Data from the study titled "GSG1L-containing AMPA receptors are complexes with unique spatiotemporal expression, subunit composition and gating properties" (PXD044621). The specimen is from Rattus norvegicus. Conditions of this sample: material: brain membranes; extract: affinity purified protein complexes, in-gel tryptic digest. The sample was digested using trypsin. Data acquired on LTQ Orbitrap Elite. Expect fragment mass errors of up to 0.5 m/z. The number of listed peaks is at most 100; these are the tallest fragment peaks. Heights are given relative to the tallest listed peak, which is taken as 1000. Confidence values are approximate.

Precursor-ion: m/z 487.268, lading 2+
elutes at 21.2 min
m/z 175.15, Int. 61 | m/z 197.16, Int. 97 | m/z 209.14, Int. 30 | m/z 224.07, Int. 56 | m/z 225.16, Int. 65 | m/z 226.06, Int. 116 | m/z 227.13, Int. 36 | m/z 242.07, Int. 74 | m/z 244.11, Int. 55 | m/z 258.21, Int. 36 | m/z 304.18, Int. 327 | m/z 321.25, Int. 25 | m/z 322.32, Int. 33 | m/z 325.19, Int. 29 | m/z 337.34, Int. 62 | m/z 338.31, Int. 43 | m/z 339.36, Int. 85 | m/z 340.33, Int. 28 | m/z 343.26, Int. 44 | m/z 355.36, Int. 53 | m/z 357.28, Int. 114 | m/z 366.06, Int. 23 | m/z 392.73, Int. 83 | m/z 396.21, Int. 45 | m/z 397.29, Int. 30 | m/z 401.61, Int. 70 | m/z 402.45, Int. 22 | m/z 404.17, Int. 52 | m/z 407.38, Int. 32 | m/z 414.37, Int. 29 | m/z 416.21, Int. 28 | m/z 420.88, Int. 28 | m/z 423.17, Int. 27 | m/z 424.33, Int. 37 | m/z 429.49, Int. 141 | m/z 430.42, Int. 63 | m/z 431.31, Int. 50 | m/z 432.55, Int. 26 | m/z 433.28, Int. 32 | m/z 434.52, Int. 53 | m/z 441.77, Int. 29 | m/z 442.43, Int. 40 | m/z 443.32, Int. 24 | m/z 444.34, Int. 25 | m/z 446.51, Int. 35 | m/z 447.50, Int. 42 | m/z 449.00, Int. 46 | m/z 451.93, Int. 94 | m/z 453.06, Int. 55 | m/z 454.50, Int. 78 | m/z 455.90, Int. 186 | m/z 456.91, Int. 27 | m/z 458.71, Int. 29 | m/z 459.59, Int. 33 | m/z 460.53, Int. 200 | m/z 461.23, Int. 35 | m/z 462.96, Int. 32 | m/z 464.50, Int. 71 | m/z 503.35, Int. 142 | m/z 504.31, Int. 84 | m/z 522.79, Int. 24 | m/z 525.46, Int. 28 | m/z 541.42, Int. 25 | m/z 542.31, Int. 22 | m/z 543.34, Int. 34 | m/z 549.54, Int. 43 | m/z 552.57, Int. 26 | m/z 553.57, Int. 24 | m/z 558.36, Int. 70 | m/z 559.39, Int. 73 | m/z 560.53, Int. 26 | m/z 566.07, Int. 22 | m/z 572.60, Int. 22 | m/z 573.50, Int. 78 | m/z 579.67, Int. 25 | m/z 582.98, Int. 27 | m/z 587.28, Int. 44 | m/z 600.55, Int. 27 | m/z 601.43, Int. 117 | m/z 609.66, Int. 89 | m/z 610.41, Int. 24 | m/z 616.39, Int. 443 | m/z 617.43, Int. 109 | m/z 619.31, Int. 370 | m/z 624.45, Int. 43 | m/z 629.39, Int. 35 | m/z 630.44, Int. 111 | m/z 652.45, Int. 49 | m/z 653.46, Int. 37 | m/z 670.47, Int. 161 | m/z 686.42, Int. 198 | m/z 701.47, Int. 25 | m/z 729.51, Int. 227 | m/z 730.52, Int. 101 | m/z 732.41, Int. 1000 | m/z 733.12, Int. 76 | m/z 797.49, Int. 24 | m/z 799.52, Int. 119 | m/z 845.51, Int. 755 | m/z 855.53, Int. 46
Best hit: KLLS(fo)AEER (confidence 90%)
PTMs: formylation on S4
Calculated monoisotopic mass: 972.5240 Da
Matched intensity: 38%
Bond coverage: 7 of 7
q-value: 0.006
Precursor neutral mass: 972.521 Da
Annotated peaks:
- y6, 732.41
- y7, 845.51
- y5, 619.31
- y2, 304.18
- b6, 670.47
- b7, 799.52
- y4, 504.31
- b2-17, 225.16
- b3-18, 337.34
- y1, 175.15
- b3, 355.36
- b6-18, 652.45
- y3, 433.28
- y3-17, 416.21
- b5, 541.42